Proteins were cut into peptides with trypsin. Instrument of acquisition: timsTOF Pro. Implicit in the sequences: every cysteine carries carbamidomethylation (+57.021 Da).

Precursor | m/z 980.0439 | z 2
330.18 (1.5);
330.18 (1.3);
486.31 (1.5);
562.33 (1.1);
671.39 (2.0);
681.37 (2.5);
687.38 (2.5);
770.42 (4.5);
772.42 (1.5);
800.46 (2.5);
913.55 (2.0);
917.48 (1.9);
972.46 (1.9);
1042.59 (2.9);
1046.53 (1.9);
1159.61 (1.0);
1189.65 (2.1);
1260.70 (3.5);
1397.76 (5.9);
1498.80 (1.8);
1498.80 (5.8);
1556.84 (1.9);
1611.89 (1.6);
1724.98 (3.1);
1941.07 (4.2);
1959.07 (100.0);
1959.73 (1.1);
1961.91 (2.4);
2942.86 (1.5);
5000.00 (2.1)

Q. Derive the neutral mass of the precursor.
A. 1958.073 Da, from (m/z − 1.00728) × 2.

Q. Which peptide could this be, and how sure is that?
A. FSLITHAFELLSNPTLR 99%

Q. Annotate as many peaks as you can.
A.
* 1959.07 = precursor
* 1397.76 = y12
* 1498.80 = y13
* 770.42 = b7
* 1260.70 = y11
* 1724.98 = y15
* 1042.59 = y9
* 687.38 = y6
* 681.37 = b6-H2O
* 800.46 = y7
* 1189.65 = y10
* 913.55 = y8
* 1046.53 = b9
* 917.48 = b8
* 1611.89 = y14
* 486.31 = y4
* 330.18 = b3-H2O
* 562.33 = b5
* 1159.61 = b10

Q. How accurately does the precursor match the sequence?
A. theoretical_mz=980.0386; error=+5.5 ppm.

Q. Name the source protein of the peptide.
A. DnaJ homolog subfamily C member 2 (VCS650_LOCUS37149, A0A815M4P9, Adineta steineri), residues 556 to 572; the same sequence is also encoded elsewhere (other genes: 5).

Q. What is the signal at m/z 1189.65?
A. Ion: y10. m/z: 1189.65. Corresponds to the last 10 residues (FELLSNPTLR), charge 1+.